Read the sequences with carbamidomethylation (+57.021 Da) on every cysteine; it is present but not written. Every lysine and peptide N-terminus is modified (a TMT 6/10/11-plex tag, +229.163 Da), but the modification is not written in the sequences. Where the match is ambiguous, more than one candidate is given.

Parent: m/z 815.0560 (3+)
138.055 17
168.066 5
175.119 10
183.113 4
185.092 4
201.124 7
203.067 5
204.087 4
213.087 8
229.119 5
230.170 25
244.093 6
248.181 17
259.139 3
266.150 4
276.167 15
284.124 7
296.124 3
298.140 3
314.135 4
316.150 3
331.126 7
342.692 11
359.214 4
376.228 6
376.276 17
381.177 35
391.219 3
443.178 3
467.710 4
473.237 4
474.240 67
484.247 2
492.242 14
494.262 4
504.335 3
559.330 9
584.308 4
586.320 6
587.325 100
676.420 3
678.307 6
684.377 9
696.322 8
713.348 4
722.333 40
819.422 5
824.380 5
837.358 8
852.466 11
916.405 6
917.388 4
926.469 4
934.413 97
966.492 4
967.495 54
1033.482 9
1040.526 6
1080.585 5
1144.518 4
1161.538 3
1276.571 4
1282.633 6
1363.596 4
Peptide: EDIPPADLSDQVPDTESETR
Match probability: 90%
Other contenders: none found
Formula: C99[13C]4H164N25[15N]O42; Matched intensity: 81%; Backbone bonds with an ion: 16 of 19; Protein: Complement C3 (C3, P01024); Taxon: Homo sapiens; Neutral mass: 2442.146 Da; Residues whose order the peaks leave open: P5-A6, T15-E16, S17-E18
What each peak is:
175.12	y1
183.11	int. LS-H2O
185.09	int. PD-CO
201.12	int. LS
203.07	int. SD
213.09	int. PD
229.12	int. DI
230.17	intact tag
244.09	int. DQ
259.14	y2-NH3
266.15	int. PPA
276.17	y2
284.12	int. PAD
296.12	int. PDT-H2O
298.14	int. DLS-H2O
314.14	int. PDT
316.15	int. DLS
331.13	int. SDQ
359.21	b1
381.18	int. PPAD
443.18	int. PDTE
467.71	y8++
474.24	b2
492.24	y4
494.26	int. PPADL
559.33	a3
587.33	b3
684.38	b4
722.33	y6
837.36	y7
852.47	b6
916.41	y8-H2O
917.39	y8-NH3
934.41	y8
967.50	b7
1033.48	y9
1080.59	b8
1144.52	y10-NH3
1161.54	y10
1276.57	y11
1282.63	b10
1363.60	y12

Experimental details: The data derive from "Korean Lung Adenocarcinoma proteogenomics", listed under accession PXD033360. The biological material was derived from Homo sapiens. Enzyme: trypsin. Instrument: Q Exactive; fragmentation: HCD.